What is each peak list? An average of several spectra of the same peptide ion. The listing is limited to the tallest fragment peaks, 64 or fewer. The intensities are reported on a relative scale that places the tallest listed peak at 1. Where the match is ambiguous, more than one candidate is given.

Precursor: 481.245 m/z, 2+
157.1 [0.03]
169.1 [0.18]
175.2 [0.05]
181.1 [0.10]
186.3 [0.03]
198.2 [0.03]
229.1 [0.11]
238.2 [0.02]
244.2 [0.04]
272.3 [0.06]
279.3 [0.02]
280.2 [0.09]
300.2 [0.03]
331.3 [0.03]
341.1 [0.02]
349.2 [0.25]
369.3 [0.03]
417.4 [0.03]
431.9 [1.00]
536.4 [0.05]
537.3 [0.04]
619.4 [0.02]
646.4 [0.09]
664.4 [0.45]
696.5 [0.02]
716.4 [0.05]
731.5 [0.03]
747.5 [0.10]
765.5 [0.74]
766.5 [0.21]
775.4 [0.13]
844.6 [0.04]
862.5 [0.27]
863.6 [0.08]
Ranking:
#1 VPTVTDSDK (secure, 99%)
Modifications: none | Backbone bonds with an ion: 4 of 8 | Stretches of unproven order: V4-D6, S7-K9
What each peak is:
157.1 [0.03] <?>
169.1 [0.18] <a2>
175.2 [0.05] <?>
181.1 [0.10] <?>
186.3 [0.03] <?>
198.2 [0.03] <?>
229.1 [0.11] <?>
238.2 [0.02] <?>
244.2 [0.04] <y2-H2O>
272.3 [0.06] <?>
279.3 [0.02] <?>
280.2 [0.09] <b3-H2O>
300.2 [0.03] <?>
331.3 [0.03] <y3-H2O>
341.1 [0.02] <?>
349.2 [0.25] <y3>
369.3 [0.03] <a4>
417.4 [0.03] <?>
431.9 [1.00] <y8++>
536.4 [0.05] <?>
537.3 [0.04] <?>
619.4 [0.02] <?>
646.4 [0.09] <y6-H2O>
664.4 [0.45] <y6>
696.5 [0.02] <?>
716.4 [0.05] <?>
731.5 [0.03] <?>
747.5 [0.10] <y7-H2O>
765.5 [0.74] <y7>
766.5 [0.21] <y7 isotope>
775.4 [0.13] <?>
844.6 [0.04] <y8-H2O>
862.5 [0.27] <y8>
863.6 [0.08] <y8 isotope>

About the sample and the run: Material from Zea mays was analysed. Fragmentation type: HCD. MS2 resolution: low (0.5 m/z tolerance).